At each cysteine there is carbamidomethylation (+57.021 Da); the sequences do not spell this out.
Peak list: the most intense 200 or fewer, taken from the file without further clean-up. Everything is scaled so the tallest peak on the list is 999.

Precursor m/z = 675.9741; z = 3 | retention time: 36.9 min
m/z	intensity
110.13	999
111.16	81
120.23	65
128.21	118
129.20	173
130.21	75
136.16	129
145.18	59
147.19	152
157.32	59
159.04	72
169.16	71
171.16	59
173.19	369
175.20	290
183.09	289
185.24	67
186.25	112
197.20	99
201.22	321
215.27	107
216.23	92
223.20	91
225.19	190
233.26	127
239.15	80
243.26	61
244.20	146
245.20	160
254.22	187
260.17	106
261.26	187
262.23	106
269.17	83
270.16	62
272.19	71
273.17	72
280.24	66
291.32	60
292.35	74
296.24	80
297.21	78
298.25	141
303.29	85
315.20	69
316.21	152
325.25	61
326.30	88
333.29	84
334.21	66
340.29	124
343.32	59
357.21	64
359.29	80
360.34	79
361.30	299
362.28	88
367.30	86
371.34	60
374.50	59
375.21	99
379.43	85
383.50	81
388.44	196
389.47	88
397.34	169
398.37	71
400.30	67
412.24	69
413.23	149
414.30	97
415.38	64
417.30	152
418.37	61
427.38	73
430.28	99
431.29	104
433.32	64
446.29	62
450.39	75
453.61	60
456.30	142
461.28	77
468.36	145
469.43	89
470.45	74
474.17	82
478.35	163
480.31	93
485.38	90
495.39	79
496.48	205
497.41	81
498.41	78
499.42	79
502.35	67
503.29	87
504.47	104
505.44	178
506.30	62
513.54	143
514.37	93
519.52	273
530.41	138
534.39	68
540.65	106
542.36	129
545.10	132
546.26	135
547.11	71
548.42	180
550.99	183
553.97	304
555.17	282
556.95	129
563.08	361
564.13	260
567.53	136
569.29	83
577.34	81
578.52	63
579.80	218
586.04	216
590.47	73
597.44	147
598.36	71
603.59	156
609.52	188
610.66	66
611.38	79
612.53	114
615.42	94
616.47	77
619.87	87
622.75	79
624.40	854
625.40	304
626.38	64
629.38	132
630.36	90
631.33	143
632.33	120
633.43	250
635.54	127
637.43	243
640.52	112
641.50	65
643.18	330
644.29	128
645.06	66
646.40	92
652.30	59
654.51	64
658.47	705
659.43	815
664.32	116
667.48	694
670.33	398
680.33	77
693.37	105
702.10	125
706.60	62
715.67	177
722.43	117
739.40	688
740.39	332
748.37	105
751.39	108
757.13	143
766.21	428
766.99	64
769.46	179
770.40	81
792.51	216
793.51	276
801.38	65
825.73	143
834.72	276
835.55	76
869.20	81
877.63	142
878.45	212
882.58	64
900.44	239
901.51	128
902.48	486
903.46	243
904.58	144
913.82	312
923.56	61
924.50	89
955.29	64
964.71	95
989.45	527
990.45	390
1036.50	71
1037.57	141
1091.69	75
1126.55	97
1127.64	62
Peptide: VTASHTTAMHSYN[+0.9840]GAYASR (98%)
Chemical formula: C85H128N26O30S | Intensity explained: 38% | Backbone bonds with an ion: 14 of 18 | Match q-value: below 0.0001 | Observed mass: 2024.900 Da
Identified fragments: 110.13 = imm H; 136.16 = imm Y; 173.19 = a_2; 175.20 = y_1; 201.22 = b_2; 244.20 = a_3 or y_2-H2O; 245.20 = y_2-NH3; 254.22 = b_3-H2O; 262.23 = y_2; 272.19 = b_3; 315.20 = y_3-H2O; 316.21 = y_3-NH3; 333.29 = y_3; 359.29 = b_4; 478.35 = b_5-H2O or y_4-H2O; 495.39 = y_9^2; 519.52 = b_10^2; 553.97 = b_11-H2O^2; 563.08 = b_11^2; 597.44 = b_6; 598.36 = b_6 isotope; 624.40 = y_6; 625.40 = y_6 isotope; 629.38 = y_11^2; 643.18 = y_18^3; 670.33 = p-H2O^3; 702.10 = b_13^2; 715.67 = y_13^2; 739.40 = y_7; 740.39 = y_7 isotope; 766.21 = y_14^2 or b_15^2; 769.46 = b_8; 770.40 = b_8 isotope; 834.72 = y_15^2; 900.44 = b_9; 901.51 = b_9 isotope; 902.48 = y_8; 903.46 = y_8 isotope; 913.82 = y_17^2; 989.45 = y_9; 990.45 = y_9 isotope; 1037.57 = b_10; 1126.55 = y_10; 1127.64 = y_10 isotope

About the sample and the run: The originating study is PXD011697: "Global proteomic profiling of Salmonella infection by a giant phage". Taxonomy: Salmonella phage SPN3US. Recorded for this sample: material: cells; medium: M9CA medium with glucose. Peptides were produced with trypsin as the protease. Which instrument? Orbitrap Fusion Lumos. The fragment scans are low resolution (about ±0.5 m/z).